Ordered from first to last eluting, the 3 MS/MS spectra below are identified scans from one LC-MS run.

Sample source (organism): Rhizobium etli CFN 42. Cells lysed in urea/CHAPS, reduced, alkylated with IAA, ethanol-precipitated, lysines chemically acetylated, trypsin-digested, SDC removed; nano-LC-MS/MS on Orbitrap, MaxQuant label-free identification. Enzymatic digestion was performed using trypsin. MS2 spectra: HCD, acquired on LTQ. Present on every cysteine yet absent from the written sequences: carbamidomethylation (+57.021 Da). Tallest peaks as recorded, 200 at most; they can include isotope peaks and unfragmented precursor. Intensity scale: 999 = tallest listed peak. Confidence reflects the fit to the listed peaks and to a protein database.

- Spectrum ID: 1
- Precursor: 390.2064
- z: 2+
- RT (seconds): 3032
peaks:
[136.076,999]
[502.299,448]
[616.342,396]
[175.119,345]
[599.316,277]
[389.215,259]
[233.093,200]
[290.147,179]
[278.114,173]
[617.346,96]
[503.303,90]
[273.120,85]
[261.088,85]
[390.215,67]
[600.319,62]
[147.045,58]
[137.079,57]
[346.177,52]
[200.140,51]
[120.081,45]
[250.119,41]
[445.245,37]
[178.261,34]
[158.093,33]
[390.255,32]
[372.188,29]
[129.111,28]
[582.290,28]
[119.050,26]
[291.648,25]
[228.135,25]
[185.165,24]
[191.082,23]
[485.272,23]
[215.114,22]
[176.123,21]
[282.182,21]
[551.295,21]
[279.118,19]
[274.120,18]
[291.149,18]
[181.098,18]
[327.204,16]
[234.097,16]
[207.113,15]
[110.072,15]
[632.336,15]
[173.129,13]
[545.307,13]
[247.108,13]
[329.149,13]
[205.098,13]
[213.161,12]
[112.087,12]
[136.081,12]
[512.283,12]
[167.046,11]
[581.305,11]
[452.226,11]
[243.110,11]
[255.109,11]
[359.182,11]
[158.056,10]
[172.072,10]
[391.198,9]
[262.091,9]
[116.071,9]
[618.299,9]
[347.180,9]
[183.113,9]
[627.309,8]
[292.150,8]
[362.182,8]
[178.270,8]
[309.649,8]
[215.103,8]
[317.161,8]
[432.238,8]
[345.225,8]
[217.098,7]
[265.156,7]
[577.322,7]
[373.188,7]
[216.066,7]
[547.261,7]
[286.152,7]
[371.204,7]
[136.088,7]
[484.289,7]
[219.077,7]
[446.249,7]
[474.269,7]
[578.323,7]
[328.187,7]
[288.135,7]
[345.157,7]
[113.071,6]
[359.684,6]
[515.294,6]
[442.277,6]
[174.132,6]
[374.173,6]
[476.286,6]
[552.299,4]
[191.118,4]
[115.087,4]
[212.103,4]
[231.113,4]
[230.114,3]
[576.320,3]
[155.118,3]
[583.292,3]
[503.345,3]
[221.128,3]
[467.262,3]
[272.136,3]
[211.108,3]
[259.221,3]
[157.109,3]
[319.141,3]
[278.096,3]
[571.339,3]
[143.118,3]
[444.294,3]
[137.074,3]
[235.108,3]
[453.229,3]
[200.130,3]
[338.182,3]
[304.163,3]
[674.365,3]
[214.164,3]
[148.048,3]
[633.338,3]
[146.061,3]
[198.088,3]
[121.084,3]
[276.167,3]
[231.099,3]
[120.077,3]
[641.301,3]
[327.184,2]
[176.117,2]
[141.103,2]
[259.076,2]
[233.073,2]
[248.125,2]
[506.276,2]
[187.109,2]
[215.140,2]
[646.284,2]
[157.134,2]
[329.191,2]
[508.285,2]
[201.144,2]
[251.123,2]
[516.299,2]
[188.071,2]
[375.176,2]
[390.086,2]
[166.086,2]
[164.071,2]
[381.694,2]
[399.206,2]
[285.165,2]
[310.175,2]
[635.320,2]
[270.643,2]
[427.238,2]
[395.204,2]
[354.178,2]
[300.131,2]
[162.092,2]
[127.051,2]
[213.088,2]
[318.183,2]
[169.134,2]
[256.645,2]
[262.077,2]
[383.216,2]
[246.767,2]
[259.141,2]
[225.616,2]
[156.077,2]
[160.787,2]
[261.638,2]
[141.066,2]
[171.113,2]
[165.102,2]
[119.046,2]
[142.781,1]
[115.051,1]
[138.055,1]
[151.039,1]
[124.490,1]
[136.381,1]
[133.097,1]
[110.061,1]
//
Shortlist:
* FSALADR (0.90)
Annotated peaks: 112.09 -> imm(R-NH3), 120.08 -> imm(F), 121.08 -> imm(F)+i, 157.11 -> y1-H2O, 158.09 -> y1-NH3, 175.12 -> y1, 176.12 -> y1+i, 207.11 -> a2, 217.10 -> b2-H2O, 235.11 -> b2, 272.14 -> y2-H2O, 273.12 -> y2-NH3, 274.12 -> y2-NH3+i, 288.14 -> b3-H2O, 290.15 -> y2, 291.15 -> y2+i, 292.15 -> y2+2i, 381.69 -> precursor-NH3^2, 474.27 -> y4, 545.31 -> y5, 632.34 -> y6, 633.34 -> y6+i

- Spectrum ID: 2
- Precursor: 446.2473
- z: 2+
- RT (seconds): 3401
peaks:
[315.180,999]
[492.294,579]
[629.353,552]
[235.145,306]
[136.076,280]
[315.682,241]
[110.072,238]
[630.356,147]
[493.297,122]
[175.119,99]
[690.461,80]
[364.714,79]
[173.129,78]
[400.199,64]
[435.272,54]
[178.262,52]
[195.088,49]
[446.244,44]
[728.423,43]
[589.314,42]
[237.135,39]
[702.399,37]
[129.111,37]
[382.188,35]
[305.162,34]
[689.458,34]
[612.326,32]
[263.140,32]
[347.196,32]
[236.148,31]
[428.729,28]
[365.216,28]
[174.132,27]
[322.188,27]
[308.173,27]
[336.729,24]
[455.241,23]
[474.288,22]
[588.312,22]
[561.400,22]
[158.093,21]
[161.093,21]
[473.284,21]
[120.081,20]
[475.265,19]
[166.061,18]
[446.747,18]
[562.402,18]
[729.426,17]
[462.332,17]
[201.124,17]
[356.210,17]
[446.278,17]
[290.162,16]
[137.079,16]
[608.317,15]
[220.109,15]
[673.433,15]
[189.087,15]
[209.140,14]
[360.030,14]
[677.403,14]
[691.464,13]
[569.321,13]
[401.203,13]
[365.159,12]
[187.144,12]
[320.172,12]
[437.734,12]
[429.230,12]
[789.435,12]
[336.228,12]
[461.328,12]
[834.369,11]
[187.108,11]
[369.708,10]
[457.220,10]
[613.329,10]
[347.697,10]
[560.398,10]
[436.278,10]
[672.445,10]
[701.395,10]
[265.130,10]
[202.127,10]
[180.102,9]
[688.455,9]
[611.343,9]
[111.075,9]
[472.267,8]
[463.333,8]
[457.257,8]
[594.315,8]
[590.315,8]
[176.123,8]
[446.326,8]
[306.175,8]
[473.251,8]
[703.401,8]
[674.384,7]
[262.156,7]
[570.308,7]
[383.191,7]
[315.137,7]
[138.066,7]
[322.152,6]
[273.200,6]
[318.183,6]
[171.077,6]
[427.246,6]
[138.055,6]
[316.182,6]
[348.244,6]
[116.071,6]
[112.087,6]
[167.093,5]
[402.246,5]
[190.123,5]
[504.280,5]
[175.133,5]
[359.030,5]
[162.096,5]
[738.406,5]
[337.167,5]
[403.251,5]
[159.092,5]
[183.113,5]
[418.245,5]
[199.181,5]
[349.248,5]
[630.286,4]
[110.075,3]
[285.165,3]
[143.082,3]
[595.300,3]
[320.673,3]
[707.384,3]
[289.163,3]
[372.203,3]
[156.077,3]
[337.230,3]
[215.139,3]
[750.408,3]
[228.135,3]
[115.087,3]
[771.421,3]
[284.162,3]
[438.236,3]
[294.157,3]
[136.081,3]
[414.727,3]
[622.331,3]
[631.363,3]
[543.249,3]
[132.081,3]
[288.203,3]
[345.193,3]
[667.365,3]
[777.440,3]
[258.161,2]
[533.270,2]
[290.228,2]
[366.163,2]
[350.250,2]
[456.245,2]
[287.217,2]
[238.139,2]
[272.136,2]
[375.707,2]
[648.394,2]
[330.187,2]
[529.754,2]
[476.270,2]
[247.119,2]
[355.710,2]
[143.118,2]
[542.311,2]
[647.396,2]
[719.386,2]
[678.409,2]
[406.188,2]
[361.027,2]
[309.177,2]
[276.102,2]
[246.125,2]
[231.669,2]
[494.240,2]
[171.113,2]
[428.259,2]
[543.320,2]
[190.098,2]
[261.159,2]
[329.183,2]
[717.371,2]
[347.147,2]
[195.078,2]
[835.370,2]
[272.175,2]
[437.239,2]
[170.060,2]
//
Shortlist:
* YVHGLFR (0.99)
Annotated peaks: 110.07 -> imm(H), 111.08 -> imm(H)+i, 112.09 -> imm(R-NH3), 120.08 -> imm(F), 136.08 -> imm(Y), 137.08 -> imm(Y)+i, 143.12 -> int GL-CO, 158.09 -> y1-NH3, 167.09 -> int HG-CO, 171.11 -> int GL, 175.12 -> y1, 176.12 -> y1+i, 195.09 -> int HG, 209.14 -> int VH-CO, 220.11 -> b4-H2O^2, 235.15 -> a2, 236.15 -> a2+i, 237.14 -> int VH, 238.14 -> int VH+i, 261.16 -> int LF, 263.14 -> b2, 294.16 -> int VHG, 305.16 -> y2-NH3, 308.17 -> int HGL, 309.18 -> int HGL+i, 315.18 -> y5^2, 315.68 -> y5^2+i, 316.18 -> y5^2+2i, 318.18 -> int GLF, 322.19 -> y2, 364.71 -> y6^2, 365.22 -> y6^2+i, 372.20 -> a3, 382.19 -> b3-H2O, 383.19 -> b3-H2O+i, 400.20 -> b3, 401.20 -> b3+i, 418.25 -> y3-NH3, 435.27 -> y3, 436.28 -> y3+i, 437.24 -> precursor-H2O^2, 437.73 -> precursor-NH3^2, 438.24 -> precursor-NH3^2+i, 446.24 -> precursor^2, 446.75 -> precursor^2+i, 455.24 -> int HGLF, 456.25 -> int HGLF+i, 457.22 -> b4, 475.27 -> y4-NH3, 476.27 -> y4-NH3+i, 492.29 -> y4, 493.30 -> y4+i, 542.31 -> a5, 570.31 -> b5, 612.33 -> y5-NH3, 613.33 -> y5-NH3+i, 629.35 -> y5, 630.36 -> y5+i, 631.36 -> y5+2i, 717.37 -> b6, 728.42 -> y6, 729.43 -> y6+i

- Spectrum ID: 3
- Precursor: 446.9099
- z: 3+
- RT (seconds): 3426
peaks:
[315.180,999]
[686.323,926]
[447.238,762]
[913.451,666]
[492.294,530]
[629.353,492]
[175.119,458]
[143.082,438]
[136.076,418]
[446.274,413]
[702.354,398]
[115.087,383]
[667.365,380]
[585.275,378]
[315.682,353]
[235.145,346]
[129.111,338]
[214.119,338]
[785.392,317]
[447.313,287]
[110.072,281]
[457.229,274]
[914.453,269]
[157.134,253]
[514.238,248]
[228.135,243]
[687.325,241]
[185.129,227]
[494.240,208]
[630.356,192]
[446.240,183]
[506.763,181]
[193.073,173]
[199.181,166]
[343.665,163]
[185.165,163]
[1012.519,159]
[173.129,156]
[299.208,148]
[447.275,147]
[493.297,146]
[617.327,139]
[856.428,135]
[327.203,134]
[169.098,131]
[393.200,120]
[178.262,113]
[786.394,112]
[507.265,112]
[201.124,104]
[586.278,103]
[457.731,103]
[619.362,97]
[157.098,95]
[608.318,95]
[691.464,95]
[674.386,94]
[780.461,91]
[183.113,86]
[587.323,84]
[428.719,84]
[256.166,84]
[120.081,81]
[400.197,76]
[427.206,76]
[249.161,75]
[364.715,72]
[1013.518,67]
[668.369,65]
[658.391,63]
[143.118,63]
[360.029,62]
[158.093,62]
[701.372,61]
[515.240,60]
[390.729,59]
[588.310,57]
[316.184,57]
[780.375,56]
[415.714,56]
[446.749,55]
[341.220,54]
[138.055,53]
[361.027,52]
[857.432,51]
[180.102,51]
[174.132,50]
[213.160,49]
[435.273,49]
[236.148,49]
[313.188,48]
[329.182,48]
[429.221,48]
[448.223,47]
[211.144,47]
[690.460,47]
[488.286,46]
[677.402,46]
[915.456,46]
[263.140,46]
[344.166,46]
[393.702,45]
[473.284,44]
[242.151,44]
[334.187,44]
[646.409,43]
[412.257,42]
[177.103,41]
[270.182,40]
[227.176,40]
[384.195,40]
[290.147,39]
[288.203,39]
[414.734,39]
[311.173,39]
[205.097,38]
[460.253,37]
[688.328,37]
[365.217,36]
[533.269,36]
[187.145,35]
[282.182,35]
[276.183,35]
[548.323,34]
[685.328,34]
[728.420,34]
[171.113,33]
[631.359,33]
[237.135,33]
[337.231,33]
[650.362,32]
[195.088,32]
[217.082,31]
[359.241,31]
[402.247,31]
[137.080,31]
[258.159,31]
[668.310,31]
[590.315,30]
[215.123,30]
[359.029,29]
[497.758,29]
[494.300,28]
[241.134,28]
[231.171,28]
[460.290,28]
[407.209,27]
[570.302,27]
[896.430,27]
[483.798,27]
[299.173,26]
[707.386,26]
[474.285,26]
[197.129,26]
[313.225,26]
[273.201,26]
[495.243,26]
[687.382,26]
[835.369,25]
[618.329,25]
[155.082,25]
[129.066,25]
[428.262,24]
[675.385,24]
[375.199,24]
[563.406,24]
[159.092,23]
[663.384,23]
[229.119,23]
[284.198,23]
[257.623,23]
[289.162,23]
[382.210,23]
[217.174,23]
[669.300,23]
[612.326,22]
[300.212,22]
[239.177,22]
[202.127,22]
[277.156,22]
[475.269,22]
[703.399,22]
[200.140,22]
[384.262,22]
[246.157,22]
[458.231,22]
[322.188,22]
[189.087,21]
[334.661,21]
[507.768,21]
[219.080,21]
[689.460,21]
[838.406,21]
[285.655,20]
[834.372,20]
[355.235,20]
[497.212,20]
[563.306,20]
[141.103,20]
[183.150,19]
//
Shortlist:
* AAALVGAVTASHDR (0.99)
Annotated peaks: 110.07 -> imm(H), 115.09 -> a2, 143.08 -> b2, 158.09 -> y1-NH3, 175.12 -> y1, 214.12 -> b3, 215.12 -> b3+i, 228.14 -> int VGA, 256.17 -> int AAL, 257.62 -> y4^2, 270.18 -> int LVG, 284.20 -> int ALV, 290.15 -> y2, 299.21 -> a4, 300.21 -> a4+i, 327.20 -> b4, 329.18 -> int GAVT, 334.66 -> y6-H2O^2, 341.22 -> int ALVG, 343.67 -> y6^2, 344.17 -> y6^2+i, 355.24 -> int AALV, 384.20 -> y7-H2O^2, 393.20 -> y7^2, 393.70 -> y7^2+i, 427.21 -> y3, 428.72 -> y8^2, 429.22 -> y8^2+i, 457.23 -> y9^2, 457.73 -> y9^2+i, 458.23 -> y9^2+2i, 497.21 -> y4-NH3, 497.76 -> y10-H2O^2, 506.76 -> y10^2, 507.27 -> y10^2+i, 507.77 -> y10^2+2i, 514.24 -> y4, 515.24 -> y4+i, 563.31 -> y11^2, 585.28 -> y5, 586.28 -> y5+i, 590.32 -> y12-NH3^2, 668.31 -> y6-H2O, 669.30 -> y6-NH3, 686.32 -> y6, 687.33 -> y6+i, 688.33 -> y6+2i, 785.39 -> y7, 786.39 -> y7+i, 856.43 -> y8, 857.43 -> y8+i, 896.43 -> y9-NH3, 913.45 -> y9, 914.45 -> y9+i, 915.46 -> y9+2i, 1012.52 -> y10, 1013.52 -> y10+i
Probable co-eluting peptide: YVHGLFR (2+), giving 263.14 -> b2, 322.19 -> y2, 400.20 -> b3, 435.27 -> y3, 492.29 -> y4, 570.30 -> b5, 629.35 -> y5, 728.42 -> y6